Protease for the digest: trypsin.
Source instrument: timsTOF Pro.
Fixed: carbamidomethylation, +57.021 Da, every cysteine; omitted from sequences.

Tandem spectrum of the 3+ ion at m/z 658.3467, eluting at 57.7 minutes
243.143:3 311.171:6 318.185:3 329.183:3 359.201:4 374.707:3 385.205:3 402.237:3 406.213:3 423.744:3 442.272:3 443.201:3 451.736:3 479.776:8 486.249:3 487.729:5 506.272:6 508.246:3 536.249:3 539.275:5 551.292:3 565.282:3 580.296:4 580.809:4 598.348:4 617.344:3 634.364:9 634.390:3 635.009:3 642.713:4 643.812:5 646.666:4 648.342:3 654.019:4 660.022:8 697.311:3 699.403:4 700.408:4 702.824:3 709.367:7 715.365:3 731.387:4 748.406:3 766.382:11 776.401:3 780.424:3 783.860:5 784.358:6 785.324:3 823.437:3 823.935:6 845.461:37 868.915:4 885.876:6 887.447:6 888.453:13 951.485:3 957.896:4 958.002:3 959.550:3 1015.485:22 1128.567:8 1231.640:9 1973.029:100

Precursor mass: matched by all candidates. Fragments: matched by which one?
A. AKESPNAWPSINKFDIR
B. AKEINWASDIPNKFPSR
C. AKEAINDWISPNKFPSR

The peptide is AKEINWASDIPNKFPSR (B).

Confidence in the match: almost certain, 99%
Assignments: 311.171 [b3-H2O], 329.183 [b3], 359.201 [y3], 374.707 [y6++], 442.272 [b4], 479.776 [y8++], 506.272 [y4], 508.246 [b9++], 539.275 [b5-NH3], 580.809 [y10++], 617.344 [y5-NH3], 634.364 [y5], 709.367 [y12++], 731.387 [y6-NH3], 748.406 [y6], 766.382 [y13++], 845.461 [y7], 887.447 [y15++], 951.485 [y16++], 1015.485 [b9], 1128.567 [b10], 1231.640 [y11], 1973.029 [prec]